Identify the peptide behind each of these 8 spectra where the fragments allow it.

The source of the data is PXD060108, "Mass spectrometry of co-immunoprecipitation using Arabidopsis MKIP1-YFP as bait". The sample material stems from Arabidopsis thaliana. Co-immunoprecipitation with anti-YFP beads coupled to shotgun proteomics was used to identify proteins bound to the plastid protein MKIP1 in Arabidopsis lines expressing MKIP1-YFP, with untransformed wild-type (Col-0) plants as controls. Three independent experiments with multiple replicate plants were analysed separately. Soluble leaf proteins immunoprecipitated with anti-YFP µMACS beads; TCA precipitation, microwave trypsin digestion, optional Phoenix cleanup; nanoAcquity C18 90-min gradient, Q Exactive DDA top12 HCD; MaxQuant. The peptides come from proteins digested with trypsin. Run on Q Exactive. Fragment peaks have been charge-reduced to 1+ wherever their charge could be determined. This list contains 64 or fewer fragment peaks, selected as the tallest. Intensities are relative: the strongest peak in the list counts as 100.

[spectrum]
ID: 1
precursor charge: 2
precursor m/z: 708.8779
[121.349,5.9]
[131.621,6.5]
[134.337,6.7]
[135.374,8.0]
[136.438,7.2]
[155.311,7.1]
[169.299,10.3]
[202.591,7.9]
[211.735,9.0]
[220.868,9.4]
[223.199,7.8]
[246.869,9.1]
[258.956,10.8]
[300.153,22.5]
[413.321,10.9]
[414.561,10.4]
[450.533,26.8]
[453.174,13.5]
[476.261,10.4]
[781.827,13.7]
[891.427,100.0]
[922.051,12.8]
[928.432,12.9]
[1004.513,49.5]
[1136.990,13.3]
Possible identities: {"LADLLDSTLWNR": "90%"}
Calculated mass: 1415.7409 Da; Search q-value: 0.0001
Ion assignments: b3 at 300.153, y7 at 891.427, y8 at 1004.513

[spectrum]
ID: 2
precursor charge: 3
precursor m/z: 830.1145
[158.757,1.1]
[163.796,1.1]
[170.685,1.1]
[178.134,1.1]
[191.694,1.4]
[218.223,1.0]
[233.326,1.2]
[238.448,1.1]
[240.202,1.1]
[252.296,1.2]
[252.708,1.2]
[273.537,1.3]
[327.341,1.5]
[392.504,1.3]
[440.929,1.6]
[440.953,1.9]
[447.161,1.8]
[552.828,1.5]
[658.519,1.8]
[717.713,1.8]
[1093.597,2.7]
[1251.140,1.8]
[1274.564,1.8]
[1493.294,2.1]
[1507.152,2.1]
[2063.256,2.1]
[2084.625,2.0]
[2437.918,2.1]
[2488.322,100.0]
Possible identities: {"SSSLLLHLRPFLIWC[+71.0371]FSNQR": "60%", "other": "40%"}
Ion assignments: b10++ at 552.828, b18++ at 1093.597, precursor at 2488.322

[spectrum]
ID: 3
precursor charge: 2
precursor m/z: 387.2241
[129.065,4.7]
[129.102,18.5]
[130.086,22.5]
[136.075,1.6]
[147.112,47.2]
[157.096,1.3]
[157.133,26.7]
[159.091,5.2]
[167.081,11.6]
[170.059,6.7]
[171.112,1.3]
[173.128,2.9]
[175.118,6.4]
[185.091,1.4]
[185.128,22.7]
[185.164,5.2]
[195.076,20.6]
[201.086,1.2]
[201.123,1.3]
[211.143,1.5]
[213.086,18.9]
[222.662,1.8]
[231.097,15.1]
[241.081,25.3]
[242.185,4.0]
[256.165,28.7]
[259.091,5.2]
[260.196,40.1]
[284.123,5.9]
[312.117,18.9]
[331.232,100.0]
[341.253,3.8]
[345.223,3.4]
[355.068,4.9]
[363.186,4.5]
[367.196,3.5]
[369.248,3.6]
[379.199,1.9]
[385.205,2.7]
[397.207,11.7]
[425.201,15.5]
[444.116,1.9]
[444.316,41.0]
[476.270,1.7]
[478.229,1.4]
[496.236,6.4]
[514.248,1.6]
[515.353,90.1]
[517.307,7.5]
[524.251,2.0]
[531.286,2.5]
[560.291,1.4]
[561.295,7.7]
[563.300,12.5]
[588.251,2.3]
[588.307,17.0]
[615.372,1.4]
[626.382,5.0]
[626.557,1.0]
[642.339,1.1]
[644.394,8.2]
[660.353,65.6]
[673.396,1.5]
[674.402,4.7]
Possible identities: {"EEALAIK": "99%"}
Calculated mass: 772.4331 Da; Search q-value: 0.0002
Ion assignments: y1-H2O at 129.102, y1-NH3 at 130.086, y1 at 147.112, int(AL-CO) at 157.133, int(AL) at 185.128, int(EA) at 201.086, y4++ at 222.662, a2 at 231.097, b2-H2O at 241.081, y2-H2O at 242.185, int(ALA) at 256.165, b2 at 259.091, y2 at 260.196, b3-H2O at 312.117, y3 at 331.232, int(ALAI) at 369.248, int(EALA) at 385.205, b4-H2O at 425.201, y4 at 444.316, b5-H2O at 496.236, b5 at 514.248, y5 at 515.353, y6-H2O at 626.382, y6 at 644.394

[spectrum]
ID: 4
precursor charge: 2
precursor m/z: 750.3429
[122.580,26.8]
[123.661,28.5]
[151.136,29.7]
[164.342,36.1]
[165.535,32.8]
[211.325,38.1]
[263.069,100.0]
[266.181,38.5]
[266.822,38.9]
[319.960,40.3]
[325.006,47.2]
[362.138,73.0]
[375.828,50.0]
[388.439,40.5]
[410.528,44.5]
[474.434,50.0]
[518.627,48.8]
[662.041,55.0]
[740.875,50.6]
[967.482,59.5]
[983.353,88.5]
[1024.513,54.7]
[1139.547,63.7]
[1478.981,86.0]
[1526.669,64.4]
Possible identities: {"DM[+15.9949]VNGYSSNLIDR": "90%"}
Calculated mass: 1498.6722 Da; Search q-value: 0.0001
Ion assignments: b2 at 263.069, b3 at 362.138, y8 at 967.482, y9 at 1024.513

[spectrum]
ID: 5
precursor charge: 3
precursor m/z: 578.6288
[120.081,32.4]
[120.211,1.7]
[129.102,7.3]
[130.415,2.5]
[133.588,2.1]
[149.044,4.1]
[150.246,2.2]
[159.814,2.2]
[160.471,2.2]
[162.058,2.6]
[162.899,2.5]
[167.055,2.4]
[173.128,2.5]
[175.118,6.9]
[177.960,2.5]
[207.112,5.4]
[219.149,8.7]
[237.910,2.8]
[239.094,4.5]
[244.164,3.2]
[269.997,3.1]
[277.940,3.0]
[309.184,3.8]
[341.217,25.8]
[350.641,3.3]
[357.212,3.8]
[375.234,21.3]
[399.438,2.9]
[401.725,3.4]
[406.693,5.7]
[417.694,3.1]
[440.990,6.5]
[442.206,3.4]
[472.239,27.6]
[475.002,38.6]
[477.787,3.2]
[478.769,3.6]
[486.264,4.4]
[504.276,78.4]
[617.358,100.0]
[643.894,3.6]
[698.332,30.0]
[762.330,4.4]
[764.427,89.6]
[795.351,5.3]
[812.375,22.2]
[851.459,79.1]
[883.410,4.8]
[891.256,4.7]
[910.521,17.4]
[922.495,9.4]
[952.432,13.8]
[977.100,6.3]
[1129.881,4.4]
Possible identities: {"KLDDPENASFLESIR": "99%"}
Calculated mass: 1732.8632 Da; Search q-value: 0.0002
Ion assignments: F immonium at 120.081, y1 at 175.118, y5++ at 309.184, b3 at 357.212, y3 at 375.234, b7++ at 406.693, b8++ at 442.206, b4 at 472.239, y4-H2O at 486.264, y4 at 504.276, y5 at 617.358, b6 at 698.332, y6 at 764.427, b7-NH3 at 795.351, b7 at 812.375, y7 at 851.459, b8 at 883.410, y8 at 922.495, b9-H2O at 952.432

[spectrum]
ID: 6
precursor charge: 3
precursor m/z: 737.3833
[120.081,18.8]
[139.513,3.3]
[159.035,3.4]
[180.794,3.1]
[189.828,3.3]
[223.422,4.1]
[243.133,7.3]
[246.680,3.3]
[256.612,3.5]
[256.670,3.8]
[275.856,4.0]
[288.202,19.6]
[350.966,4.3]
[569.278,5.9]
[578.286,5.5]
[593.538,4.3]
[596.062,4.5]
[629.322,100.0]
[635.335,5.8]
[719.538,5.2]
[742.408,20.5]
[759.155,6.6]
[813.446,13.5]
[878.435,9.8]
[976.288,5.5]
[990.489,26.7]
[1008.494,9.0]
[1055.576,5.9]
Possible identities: {"APEVNAIDPTFLEALPEDLR": "90%"}
Calculated mass: 2209.1267 Da; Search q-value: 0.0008
Ion assignments: F immonium at 120.081, int(LE) at 243.133, y2 at 288.202, y5 at 629.322, y6 at 742.408, y7 at 813.446, b10-H2O at 990.489, b10 at 1008.494, y9 at 1055.576

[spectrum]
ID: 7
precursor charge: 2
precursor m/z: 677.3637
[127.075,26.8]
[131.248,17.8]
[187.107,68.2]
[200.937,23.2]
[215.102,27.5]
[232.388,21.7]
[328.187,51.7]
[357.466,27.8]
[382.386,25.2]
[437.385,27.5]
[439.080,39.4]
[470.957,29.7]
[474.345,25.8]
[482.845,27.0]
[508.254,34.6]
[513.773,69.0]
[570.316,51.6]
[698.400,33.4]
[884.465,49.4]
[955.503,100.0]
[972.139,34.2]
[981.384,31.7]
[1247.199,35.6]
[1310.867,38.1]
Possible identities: {"DVLAAADHLIGMK": "90%"}
Calculated mass: 1352.7122 Da; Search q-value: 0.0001
Ion assignments: a2 at 187.107, b2 at 215.102, b3 at 328.187, y10++ at 513.773, y11++ at 570.316, y6 at 698.400, y8 at 884.465, y9 at 955.503

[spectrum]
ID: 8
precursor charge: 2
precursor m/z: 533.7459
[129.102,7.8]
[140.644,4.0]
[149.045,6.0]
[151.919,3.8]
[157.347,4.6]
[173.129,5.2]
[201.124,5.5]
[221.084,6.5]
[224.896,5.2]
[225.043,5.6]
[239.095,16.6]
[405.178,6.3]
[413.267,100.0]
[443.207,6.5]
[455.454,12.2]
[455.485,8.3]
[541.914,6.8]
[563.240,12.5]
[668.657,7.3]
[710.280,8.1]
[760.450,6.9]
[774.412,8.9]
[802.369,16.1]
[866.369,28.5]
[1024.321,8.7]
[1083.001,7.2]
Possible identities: {"VTGVM[+15.9949]DTGDR": "90%"}
Calculated mass: 1065.4761 Da; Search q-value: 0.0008
Ion assignments: a2 at 173.129, b2 at 201.124, y7++ at 405.178, y5 at 563.240, y6 at 710.280, y8-CH4SO at 802.369, y8 at 866.369